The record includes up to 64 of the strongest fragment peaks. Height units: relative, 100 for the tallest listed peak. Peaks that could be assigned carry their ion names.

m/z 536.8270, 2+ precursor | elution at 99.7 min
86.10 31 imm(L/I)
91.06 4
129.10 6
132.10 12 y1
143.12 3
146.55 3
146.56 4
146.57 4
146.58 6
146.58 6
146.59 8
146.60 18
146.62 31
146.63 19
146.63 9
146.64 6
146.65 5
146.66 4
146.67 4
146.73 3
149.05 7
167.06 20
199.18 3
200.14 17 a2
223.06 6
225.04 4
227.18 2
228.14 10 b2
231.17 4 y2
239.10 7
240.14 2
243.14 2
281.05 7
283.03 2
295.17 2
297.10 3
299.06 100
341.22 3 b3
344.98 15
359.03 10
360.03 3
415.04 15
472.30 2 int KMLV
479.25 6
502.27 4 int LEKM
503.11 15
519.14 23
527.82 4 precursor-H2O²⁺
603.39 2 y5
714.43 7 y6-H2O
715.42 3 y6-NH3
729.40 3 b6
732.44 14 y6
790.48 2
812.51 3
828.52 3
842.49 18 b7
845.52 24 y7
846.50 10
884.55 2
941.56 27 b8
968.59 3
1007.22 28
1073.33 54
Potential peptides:
#1 NLLEKMLVL (99%)
Modifications: none
Monoisotopic mass: 1071.6362 Da
Precursor mass error: +3.0 ppm
Backbone bonds with an ion: 6 of 8
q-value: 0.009
Protein's organism: Homo sapiens
Precursor neutral mass: 1071.639 Da

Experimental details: Organism(s): Homo sapiens. Sample details: run type: fraction series; strain: SK-N-MC expressing HLA-A*02:01; material: cells; health: Ewing sarcoma; treatment: untreated; extract: HLA class I peptides (bb7.2 immunoprecipitation); fraction: 10. The workflow contained no protease digestion step. The peptides were measured on Orbitrap Fusion.